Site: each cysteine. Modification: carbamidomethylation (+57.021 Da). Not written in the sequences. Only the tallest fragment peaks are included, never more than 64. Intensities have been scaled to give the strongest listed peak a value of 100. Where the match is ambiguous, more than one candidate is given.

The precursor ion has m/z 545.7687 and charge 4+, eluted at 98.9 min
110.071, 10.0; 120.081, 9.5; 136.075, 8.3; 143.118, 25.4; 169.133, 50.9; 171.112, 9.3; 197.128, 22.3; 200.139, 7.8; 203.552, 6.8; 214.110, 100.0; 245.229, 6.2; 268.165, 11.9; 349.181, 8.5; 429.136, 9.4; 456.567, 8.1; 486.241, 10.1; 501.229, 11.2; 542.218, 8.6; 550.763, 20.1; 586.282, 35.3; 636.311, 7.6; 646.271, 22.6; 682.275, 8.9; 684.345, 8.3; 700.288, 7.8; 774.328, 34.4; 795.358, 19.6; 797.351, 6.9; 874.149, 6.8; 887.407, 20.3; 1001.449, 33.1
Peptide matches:
- MCHIASLPVAVNIQCHSSR: firm
Monoisotopic mass: 2179.0449 Da; Error: +0.4 ppm; Matched intensity: 71%; From protein: Fumarate hydratase, alpha subunit (NAMH_1233, B9L5I8); Observed mass: 2179.046 Da; Order taken from the database: M1-H3, A5-S6, P8-V9, S17-R19
Assigned peaks:
110.071, 10.0 <imm(H)>; 120.081, 9.5 <none>; 136.075, 8.3 <none>; 143.118, 25.4 <internal VA-CO>; 169.133, 50.9 <internal PV-CO>; 171.112, 9.3 <internal VA>; 197.128, 22.3 <internal PV>; 200.139, 7.8 <none>; 203.552, 6.8 <none>; 214.110, 100.0 <none>; 245.229, 6.2 <none>; 268.165, 11.9 <internal PVA>; 349.181, 8.5 <y3>; 429.136, 9.4 <b3>; 456.567, 8.1 <y12+++>; 486.241, 10.1 <y4>; 501.229, 11.2 <y8++>; 542.218, 8.6 <b4>; 550.763, 20.1 <y9++>; 586.282, 35.3 <y10++>; 636.311, 7.6 <none>; 646.271, 22.6 <y5>; 682.275, 8.9 <b6-H2O>; 684.345, 8.3 <y12++>; 700.288, 7.8 <b6>; 774.328, 34.4 <y6>; 795.358, 19.6 <b7-H2O>; 797.351, 6.9 <none>; 874.149, 6.8 <none>; 887.407, 20.3 <y7>; 1001.449, 33.1 <y8>

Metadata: Organism of origin: Nautilia sp. PV-1. Sample details: strain: PV-1; material: cells; genome: NZ_CP026530. Enzyme: trypsin. Mass spectrometer: Q Exactive HF.